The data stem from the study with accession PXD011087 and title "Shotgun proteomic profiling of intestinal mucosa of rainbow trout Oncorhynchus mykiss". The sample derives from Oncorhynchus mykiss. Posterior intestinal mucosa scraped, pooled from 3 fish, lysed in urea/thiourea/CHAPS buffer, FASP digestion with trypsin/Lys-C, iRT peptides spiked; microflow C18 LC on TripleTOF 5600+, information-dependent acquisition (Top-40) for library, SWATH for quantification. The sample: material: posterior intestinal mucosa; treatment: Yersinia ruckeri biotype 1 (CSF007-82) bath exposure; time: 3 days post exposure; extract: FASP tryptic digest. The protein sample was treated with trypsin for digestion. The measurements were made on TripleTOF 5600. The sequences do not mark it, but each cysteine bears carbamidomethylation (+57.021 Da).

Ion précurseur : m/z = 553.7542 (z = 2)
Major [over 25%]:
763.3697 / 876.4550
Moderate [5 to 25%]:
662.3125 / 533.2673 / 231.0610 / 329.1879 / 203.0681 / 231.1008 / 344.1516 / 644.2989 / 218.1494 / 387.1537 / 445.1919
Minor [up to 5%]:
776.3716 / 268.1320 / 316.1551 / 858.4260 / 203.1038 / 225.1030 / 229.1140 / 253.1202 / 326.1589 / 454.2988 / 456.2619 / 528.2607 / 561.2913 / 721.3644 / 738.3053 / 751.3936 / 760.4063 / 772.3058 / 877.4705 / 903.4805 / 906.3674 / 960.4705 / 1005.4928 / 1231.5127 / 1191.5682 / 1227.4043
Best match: DDITEWEAK
Posterior probability: 0.99
Mods: none | Theoretical neutral mass: 1105.4928 Da | Mass error: +1.0 ppm | Intensity explained: 69% | Cleavages seen: 5 of 8 | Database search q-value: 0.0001
Fragment matches:
ion	m/z
y2+	218.15
y4+	533.27
y5+	662.31
y6+	763.37
y7+	876.46
b2+	231.06
b3+	344.15
b4+	445.19
y3-H2O+	329.19
y5-H2O+	644.30
y7-H2O+	858.43
a2+	203.07
a3+	316.16